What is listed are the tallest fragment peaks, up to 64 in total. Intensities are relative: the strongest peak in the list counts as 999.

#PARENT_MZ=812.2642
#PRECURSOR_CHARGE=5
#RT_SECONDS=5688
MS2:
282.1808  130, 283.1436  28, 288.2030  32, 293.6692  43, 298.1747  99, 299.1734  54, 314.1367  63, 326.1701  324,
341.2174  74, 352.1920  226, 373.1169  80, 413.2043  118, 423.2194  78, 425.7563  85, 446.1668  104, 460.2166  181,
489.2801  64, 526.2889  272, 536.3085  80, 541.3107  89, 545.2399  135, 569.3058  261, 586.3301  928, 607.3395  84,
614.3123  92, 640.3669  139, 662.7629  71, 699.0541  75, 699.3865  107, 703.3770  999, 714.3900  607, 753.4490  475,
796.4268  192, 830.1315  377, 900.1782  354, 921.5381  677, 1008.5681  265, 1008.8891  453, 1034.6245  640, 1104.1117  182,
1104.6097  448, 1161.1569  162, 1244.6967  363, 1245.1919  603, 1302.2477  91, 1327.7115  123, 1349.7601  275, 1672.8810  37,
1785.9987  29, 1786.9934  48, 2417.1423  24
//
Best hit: KVPTDVLPALPDIPLPAIHANYRPLPSLELIPSFQPK
Probability: 90%
Other candidates: n/a
Modifications: none
Theoretical neutral mass: 4056.2816 Da
Intensity explained: 72%
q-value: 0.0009
From protein: Elongin-A (Eloa, Q8CB77)
Position in protein: 473-509
Taxon: Mus musculus
Assignments: y6 703.3770, y10^2+ 586.3301, b9 921.5381, b10 1034.6245, y22^2+ M+1 1245.1919, b7 753.4490, y19^2+ M+1 1104.6097, y22^3+ 830.1315, y22^2+ 1244.6967, y24^3+ 900.1782, int(LPD) 326.1701, y24^2+ 1349.7601, int(PTDVL) 526.2889, y27^3+ 1008.5681, y6^2+ 352.1920, y19^2+ 1104.1117, int(PSFQ) 460.2166, b6 640.3669, int(LPA) 282.1808, int(VPTD) 413.2043, int(VPT) 298.1747, b8^2+ 425.7563, int(PDIPL) 536.3085, int(PTD) 314.1367

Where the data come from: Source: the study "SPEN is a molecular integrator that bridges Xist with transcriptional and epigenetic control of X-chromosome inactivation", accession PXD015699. The origin of the sample is Mus musculus. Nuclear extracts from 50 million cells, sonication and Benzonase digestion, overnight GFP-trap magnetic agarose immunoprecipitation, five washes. Recorded for this sample: material: nuclear extract; extract: GFP-trap immunoprecipitate. Digestion of the proteins employed trypsin. Measured on Q Exactive HF-X (HCD).